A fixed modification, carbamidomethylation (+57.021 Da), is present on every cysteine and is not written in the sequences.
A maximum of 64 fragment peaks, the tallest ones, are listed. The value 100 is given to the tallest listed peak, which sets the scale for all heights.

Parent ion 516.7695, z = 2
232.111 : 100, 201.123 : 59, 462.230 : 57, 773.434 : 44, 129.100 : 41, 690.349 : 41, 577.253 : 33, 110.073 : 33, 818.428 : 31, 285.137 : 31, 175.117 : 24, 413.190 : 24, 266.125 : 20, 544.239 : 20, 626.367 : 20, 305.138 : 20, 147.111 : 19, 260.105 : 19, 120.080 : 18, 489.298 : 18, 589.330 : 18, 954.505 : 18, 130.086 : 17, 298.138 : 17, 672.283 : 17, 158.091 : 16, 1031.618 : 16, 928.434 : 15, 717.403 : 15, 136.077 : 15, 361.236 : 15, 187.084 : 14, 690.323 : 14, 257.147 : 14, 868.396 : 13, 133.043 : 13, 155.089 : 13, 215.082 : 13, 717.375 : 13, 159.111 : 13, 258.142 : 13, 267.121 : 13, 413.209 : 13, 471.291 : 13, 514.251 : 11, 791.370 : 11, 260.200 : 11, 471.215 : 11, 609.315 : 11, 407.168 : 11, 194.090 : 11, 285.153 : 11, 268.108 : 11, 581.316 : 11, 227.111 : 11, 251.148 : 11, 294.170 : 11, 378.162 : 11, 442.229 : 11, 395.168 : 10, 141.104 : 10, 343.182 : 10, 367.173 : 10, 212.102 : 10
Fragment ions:
- 147.111: y_1
- 260.200: y_2
- 361.236: y_3
- 489.298: y_4
- 626.367: y_5
- 773.434: y_6
- 260.105: b_2
- 407.168: b_3
- 544.239: b_4
- 672.283: b_5
- 129.100: y_1-H2O
- 130.086: y_1-NH3
- 471.291: y_4-H2O
- 378.162: b_6-H2O^2
- 868.396: b_7-H2O
- 133.043: a_1
- 232.111: a_2
- 367.173: internal HQT
- 413.190: internal FHQ
- 110.073: Imm-H
- 120.080: Imm-F
Top candidate: CVFHQTLK
Confidence: 0.99
Other candidates: none
Modified residues: only the fixed ones | Chemical formula: C46H73N13O12S | Bonds covered: 6 of 7 | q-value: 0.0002 | Stretches of unproven order: C1-V2

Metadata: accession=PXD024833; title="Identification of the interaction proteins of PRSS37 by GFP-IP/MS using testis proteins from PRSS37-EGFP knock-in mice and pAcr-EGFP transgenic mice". The sample is from Mus musculus. Sample details: material: testis; genotype: PRSS37-EGFP knock-in heterozygous; extract: anti-GFP immunoprecipitation. Cleaved with trypsin. The mass spectrometer was TripleTOF 5600.